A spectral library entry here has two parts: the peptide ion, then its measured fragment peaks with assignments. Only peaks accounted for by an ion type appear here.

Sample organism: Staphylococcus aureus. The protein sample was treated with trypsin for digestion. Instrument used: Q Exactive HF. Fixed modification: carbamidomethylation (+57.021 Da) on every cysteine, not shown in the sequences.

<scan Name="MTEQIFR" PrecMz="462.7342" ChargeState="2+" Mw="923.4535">
<masses>74.0607 84.0450 86.0970 101.0715 102.0554 104.0533 120.0811 158.0925 175.1192 205.1008 215.0852 233.0957 240.0979 258.1086 305.1610 322.1875 435.2715 546.3029 563.3300 692.3726 793.4191</masses>
<heights>178 223 798 176 137 999 395 132 509 321 195 107 141 117 206 287 225 106 323 326 179</heights>
<assignment>"immonium T" "immonium E-H2O" "immonium L/I" "immonium Q" "immonium E" "immonium M" "immonium F" "y1-NH3" "y1" "a2" "b2-H2O" "b2" "internal-EQ-H2O" "internal-EQ" "y2-NH3" "y2" "y3" "y4-NH3" "y4" "y5" "y6"</assignment>
</scan>
Confidence: almost certain

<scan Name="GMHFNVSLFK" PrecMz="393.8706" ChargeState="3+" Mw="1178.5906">
<masses>84.0814 86.0970 110.0717 120.0811 129.1025 130.0864 147.1129 173.1286 201.1236 257.1399 276.1706 285.1348 294.1813 308.1175 326.1282 407.2650 445.2024 473.1967 494.2973 587.2392</masses>
<heights>400 472 690 999 462 341 538 235 161 74 83 95 545 185 331 80 73 94 196 96</heights>
<assignment>"immonium K-NH3" "immonium L/I" "immonium H" "immonium F" "y1-H2O" "y1-NH3" "y1" "internal-SL-CO" "internal-SL" "internal-HF-CO" "y2-H2O" "internal-HF" "y2" "b3-H2O" "b3" "y3" "a4" "b4" "y4" "b5"</assignment>
</scan>
Confidence: almost certain

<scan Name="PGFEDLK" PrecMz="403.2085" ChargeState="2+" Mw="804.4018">
<masses>70.0658 84.0814 86.0970 88.0400 101.1077 102.0554 120.0811 127.0868 129.1025 130.0865 147.1129 155.0816 177.1024 205.0974 227.0663 242.1865 243.1704 245.0771 249.1235 260.1970 274.1550 277.1184 302.1500 334.1397 375.2241 392.1451 431.1925 449.1672 486.2559 504.2663 546.2194 708.3563</masses>
<heights>999 261 174 11 22 12 180 75 333 220 349 227 155 147 24 35 11 57 22 247 17 50 64 36 50 66 48 63 14 16 38 25</heights>
<assignment>"immonium P" "immonium K-NH3" "immonium L/I" "immonium D" "immonium K" "immonium E" "immonium F" "a2" "y1-H2O" "y1-NH3" "y1" "b2" "internal-GF-CO" "internal-GF" "internal-ED-H2O" "y2-H2O" "y2-NH3" "internal-ED" "internal-FE-CO" "y2" "a3" "internal-FE" "b3" "internal-GFE" "y3" "internal-FED" "b4" "internal-GFED" "y4-H2O" "y4" "b5" "y6"</assignment>
</scan>
Confidence: almost certain